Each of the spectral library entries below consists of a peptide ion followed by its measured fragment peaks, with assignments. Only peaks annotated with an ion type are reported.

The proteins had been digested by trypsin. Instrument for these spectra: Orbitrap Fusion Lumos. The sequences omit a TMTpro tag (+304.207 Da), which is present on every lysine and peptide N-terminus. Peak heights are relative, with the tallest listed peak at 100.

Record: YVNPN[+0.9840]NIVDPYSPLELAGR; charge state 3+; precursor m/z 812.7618
136.075	3	Y immonium
200.139	2	internal-NI-28
213.087	5	internal-PN[+0.9840]
228.134	2	internal-NI
232.140	3	y2
233.128	8	internal-PY-28
261.123	6	internal-PY
303.177	3	y3
305.214	3	intact tag
327.129	38	internal-NPN[+0.9840]
340.186	4	internal-PLE
348.154	7	internal-PYS
378.224	3	y7(2+)
416.260	6	y4
440.213	9	internal-PN[+0.9840]NI
440.281	7	a1
468.277	31	b1
539.351	4	a2
545.303	5	y5
551.796	5	y10(2+)
567.345	32	b2
653.391	9	a3
654.307	10	internal-PN[+0.9840]NIVD
658.389	3	y6
681.388	100	b3
738.419	1	y7-17
755.439	25	y7
778.437	2	b4
824.460	2	y8-18
842.470	18	y8
893.468	6	b5
979.517	2	a6
989.502	3	b6-18
990.488	3	b6-17
1005.531	8	y9
1007.511	20	b6
1085.564	3	y10-17
1102.586	86	y10
1120.590	3	b7
1199.606	3	y11-18
1200.592	2	y11-17
1217.611	23	y11
1316.680	11	y12
1317.682	13	y12 iso1
1334.688	2	b9
1429.766	3	y13
Confidence: 95%

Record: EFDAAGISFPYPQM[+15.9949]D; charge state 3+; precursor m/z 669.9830
120.081	29	F immonium
136.075	57	Y immonium
217.080	8	y2-64
281.080	32	y2
305.215	11	intact tag
373.153	9	internal-PQM[+15.9949]
392.112	8	y3-17
434.258	18	b1
442.194	34	y4-64
489.164	12	y4-17
506.191	95	y4
696.351	68	b3
766.304	18	y6
767.387	64	b4
838.424	38	b5
895.446	100	b6
1077.554	14	b8-18
Confidence: 99%

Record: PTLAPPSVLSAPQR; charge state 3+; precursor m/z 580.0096
266.150	5	internal-APP
282.145	5	internal-PPS
284.161	6	internal-PSV
305.215	14	intact tag
381.213	5	internal-PPSV
383.204	11	y3-17
400.230	11	y3
471.267	9	y4
477.771	12	y9(2+)
485.303	13	b2-18
503.313	33	b2
526.298	37	y10(2+)
558.299	26	y5
616.398	75	b3
659.442	7	a4
671.381	40	y6
687.435	100	b4
770.448	19	y7
857.485	31	y8
936.526	6	y9-18
954.534	73	y9
1051.590	18	y10
Confidence: 99%